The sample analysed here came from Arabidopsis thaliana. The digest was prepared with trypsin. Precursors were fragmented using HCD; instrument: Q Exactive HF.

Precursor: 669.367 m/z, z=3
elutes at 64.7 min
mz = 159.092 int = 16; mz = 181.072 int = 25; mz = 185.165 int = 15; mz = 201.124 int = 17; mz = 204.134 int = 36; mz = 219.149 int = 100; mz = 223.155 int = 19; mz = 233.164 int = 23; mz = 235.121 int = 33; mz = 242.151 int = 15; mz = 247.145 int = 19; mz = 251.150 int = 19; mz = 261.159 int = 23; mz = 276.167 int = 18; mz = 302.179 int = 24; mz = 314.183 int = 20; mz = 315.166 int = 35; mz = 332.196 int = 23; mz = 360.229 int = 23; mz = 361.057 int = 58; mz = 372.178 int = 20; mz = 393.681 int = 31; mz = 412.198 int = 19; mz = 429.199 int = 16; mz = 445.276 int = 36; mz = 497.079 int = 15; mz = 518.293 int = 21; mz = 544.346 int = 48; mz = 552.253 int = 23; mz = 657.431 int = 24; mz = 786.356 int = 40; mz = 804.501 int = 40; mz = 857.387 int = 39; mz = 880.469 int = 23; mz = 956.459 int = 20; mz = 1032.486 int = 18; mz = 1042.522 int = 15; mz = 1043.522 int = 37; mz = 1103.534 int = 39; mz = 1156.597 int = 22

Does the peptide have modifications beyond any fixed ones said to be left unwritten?
The answer is no.

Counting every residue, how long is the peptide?
The peptide is 18 residues long.

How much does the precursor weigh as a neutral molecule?
2005.079 Da, calculated as (m/z − 1.00728) × 3.

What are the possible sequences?
FVPHHLDADAVFIVLQGK, 0.99

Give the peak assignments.
204.134 (y2), 219.149 (a2), 247.145 (b2), 314.183 (y3-H2O), 315.166 (y3-NH3), 332.196 (y3), 360.229 (internal-VFI), 372.178 (internal-PHH), 445.276 (y4), 544.346 (y5), 657.431 (y6), 804.501 (y7), 880.469 (y16 2+), 1032.486 (b9), 1103.534 (b10)

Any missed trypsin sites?
Missed cleavages: none.